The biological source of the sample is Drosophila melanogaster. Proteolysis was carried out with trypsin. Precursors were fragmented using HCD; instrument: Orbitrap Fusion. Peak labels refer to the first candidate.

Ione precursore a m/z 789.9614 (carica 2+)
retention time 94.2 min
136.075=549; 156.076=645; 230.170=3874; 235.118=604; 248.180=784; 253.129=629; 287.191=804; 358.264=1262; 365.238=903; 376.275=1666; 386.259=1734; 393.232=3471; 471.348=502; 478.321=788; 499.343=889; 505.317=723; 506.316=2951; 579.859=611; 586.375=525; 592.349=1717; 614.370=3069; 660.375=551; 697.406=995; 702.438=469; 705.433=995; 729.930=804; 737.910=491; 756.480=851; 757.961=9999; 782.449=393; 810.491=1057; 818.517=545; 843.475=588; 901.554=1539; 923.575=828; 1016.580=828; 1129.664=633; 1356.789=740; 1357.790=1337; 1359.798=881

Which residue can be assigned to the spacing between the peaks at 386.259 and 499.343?
Observed difference: 113.084. Matching residue: leucine or isoleucine (L/I). Residue mass: 113.084.

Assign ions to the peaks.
{"376.28": "y1 +K(+229.16)", "505.32": "y2 +E", "592.35": "y3 +S", "705.43": "y4 +I", "818.52": "y5 +I", "287.19": "b1 +(+229.16)-G", "386.26": "b2 +V", "499.34": "b3 +I", "614.37": "b4 +D", "901.55": "y6-CH4SO", "1016.58": "y7-CH4SO", "1129.66": "y8-CH4SO", "697.41": "b5-CH4SO", "810.49": "b6-CH4SO", "923.58": "b7-CH4SO", "358.26": "a2", "471.35": "a3", "586.38": "a4", "757.96": "precursor-CH4SO(2+)", "230.17": "whole tag"}

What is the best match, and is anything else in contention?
{"(+229.16)-GVIDM(+15.99)IISEK(+229.16)": "very strong, 99%"}

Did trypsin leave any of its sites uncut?
No missed sites.

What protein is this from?
Succinyl-CoA:3-ketoacid-coenzyme A transferase, mitochondrial (Scot, Q9W058), residues 460 to 469; it is shared, with other genes numbering 1.

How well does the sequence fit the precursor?
Calculated m/z 789.9625 implies an error of -1.4 ppm.

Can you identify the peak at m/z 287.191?
m/z 287.191 represents b1, namely the first residue (G), charge 1+.